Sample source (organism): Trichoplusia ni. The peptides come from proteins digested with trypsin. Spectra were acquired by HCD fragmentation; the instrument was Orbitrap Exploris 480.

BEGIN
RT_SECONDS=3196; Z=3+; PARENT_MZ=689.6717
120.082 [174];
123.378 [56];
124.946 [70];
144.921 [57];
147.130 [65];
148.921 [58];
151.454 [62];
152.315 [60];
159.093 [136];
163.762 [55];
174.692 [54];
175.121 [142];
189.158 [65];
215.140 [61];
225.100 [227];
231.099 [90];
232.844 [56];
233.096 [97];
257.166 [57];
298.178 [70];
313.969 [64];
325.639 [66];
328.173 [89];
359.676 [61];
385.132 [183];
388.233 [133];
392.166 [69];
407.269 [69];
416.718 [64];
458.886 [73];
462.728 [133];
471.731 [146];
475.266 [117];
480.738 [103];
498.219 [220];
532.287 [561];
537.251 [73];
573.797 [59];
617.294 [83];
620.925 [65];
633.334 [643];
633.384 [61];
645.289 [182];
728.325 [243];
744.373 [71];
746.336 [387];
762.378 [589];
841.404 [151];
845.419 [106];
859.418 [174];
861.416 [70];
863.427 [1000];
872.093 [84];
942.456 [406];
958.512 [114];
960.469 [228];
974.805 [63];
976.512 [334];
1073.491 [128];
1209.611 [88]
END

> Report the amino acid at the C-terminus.
R, that is, arginine.

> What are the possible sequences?
SHC[Carbamidomethyl]IFTITMLTETGSGGVR
Confidence in the match: firm, 99%

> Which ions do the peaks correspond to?
| m/z | ion |
|---|---|
| 863.427 | y9 |
| 633.334 | y7 |
| 762.378 | y8 |
| 532.287 | y6 |
| 942.456 | b8-H2O |
| 746.336 | b6 |
| 976.512 | y10 |
| 728.325 | b6-H2O |
| 960.469 | b8 |
| 225.100 | b2 |
| 498.219 | b4 |
| 385.132 | b3 |
| 645.289 | b5 |
| 120.082 | Imm-F |
| 859.418 | b7 |
| 841.404 | b7-H2O |
| 471.731 | b8-H2O(2+) |
| 175.121 | y1 |
| 388.233 | y4 |
| 1073.491 | b9-H2O |
| 475.266 | y5 |
| 958.512 | y10-H2O |
| 845.419 | y9-H2O |
| 480.738 | b8(2+) |
| 233.096 | TM internal |
| 231.099 | TE internal |
| 617.294 | a5 |
| 537.251 | b9-H2O(2+) |
| 744.373 | y8-H2O |
| 215.140 | TI internal |
| 257.166 | y2-NH3 |

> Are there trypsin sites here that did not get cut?
Missed sites: 0.